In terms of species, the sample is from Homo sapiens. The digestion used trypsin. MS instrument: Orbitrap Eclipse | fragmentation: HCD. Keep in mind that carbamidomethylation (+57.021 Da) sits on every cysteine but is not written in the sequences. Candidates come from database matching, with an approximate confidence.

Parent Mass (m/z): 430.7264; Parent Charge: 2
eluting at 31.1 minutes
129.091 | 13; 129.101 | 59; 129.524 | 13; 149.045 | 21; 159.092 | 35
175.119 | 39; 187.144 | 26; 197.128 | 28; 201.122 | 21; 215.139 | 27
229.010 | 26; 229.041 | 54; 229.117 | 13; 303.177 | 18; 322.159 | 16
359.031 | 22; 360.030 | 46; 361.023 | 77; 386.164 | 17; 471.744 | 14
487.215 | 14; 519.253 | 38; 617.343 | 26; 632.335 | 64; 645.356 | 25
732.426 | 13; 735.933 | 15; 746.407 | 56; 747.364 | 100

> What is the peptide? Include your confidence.
IDLSEQR [near certain, 98%]

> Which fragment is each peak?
[(747.364, "y6"), (632.335, "y5"), (175.119, "y1"), (519.253, "y4"), (201.122, "a2"), (303.177, "y2"), (229.117, "b2")]